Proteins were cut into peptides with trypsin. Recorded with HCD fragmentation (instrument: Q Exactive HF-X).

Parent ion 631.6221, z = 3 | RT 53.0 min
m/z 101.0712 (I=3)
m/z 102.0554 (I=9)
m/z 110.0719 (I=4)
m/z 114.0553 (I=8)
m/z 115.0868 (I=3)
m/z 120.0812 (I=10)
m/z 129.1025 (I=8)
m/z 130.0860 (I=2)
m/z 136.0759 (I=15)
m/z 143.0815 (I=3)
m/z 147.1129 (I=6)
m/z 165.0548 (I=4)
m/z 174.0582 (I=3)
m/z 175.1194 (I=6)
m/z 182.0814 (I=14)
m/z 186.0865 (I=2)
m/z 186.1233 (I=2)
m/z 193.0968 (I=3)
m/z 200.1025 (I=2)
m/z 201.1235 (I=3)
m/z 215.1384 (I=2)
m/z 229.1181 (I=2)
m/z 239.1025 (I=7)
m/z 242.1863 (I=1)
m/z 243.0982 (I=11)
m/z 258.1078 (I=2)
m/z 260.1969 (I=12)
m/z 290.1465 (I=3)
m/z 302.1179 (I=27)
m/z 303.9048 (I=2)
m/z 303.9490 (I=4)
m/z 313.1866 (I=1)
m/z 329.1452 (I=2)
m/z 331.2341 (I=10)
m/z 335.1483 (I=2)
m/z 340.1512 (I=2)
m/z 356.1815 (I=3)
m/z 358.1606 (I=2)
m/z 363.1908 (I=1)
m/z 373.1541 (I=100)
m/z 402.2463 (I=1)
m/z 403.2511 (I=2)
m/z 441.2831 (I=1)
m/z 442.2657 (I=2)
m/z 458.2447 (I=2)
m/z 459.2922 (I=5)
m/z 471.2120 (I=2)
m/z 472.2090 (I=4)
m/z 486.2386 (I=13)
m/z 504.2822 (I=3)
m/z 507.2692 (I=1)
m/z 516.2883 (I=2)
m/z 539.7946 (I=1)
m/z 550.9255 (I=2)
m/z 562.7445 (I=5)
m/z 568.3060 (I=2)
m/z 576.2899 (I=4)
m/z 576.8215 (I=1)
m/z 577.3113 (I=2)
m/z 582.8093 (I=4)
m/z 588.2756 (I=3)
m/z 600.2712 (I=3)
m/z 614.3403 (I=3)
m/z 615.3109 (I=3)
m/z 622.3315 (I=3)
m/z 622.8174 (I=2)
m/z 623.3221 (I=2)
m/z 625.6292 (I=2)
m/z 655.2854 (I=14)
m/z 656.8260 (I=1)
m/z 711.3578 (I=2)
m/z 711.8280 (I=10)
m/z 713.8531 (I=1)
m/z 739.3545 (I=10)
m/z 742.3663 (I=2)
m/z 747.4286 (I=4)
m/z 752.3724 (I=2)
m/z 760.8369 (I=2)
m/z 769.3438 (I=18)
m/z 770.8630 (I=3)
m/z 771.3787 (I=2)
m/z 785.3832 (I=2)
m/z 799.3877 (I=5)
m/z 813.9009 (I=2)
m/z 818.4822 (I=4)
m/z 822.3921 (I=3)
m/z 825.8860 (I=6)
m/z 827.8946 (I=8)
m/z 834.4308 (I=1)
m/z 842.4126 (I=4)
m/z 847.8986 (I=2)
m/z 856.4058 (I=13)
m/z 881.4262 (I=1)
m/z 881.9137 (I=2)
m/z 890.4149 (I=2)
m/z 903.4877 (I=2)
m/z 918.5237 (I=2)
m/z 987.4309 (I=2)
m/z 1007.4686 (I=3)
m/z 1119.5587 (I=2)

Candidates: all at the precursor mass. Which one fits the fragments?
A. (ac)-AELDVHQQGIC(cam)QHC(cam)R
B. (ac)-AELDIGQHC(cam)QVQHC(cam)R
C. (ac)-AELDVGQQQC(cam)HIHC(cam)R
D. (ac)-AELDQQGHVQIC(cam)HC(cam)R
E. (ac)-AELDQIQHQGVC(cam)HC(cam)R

(ac)-AELDIGQHC(cam)QVQHC(cam)R, candidate B. Counting the matched b and y ions gives 12 for A, 15 for B, 11 for C, 11 for D and 11 for E.

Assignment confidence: 0.99
Peaks accounted for: 769.3438 is y12^2 | 655.2854 is y10^2 | 243.0982 is b2 | 711.8280 is y11^2 | 102.0554 is immonium E | 114.0553 is b1 | 175.1194 is y1 | 825.8860 is y13^2 | 562.7445 is y8^2 | 110.0719 is immonium H | 472.2090 is y3 | 101.0712 is immonium Q | 770.8630 is b13-H2O^2 | 356.1815 is b3 | 600.2712 is y4 | 358.1606 is ELD internal | 335.1483 is y2 | 987.4309 is y7 | 625.6292 is parent-H2O^3 | 890.4149 is y14^2 | 760.8369 is y12-NH3^2 | 340.1512 is ELD-H2O internal | 471.2120 is b4 | 550.9255 is y13^3